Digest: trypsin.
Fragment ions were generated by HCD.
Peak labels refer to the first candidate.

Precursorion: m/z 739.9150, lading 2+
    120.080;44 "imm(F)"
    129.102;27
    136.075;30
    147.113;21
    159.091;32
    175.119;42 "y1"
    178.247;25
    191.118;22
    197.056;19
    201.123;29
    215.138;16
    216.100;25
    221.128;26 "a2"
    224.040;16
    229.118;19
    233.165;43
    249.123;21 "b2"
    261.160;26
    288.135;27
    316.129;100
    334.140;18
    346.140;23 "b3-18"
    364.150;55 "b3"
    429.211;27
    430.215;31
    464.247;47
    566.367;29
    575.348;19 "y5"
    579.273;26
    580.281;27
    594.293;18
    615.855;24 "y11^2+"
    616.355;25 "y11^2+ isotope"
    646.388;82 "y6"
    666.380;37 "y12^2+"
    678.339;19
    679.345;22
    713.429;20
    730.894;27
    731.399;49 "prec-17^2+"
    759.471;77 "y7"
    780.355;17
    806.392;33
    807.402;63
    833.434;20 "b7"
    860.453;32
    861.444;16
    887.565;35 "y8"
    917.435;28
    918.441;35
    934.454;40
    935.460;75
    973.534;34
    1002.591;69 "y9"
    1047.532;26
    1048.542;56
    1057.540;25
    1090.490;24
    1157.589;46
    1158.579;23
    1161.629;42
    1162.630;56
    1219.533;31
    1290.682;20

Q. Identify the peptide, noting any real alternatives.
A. FTDIDKLAVSTIR
Est. probability: 0.99

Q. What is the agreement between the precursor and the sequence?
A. The deviation from the calculated m/z of 739.9143 is +0.9 ppm.

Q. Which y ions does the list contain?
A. y1, y5, y6, y7, y8, y9, y11 and y12.

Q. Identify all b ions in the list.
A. b2, b3 and b7.

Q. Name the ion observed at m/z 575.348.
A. The ion at m/z 575.348 is y5, corresponding to the last 5 residues (VSTIR), charge 1+.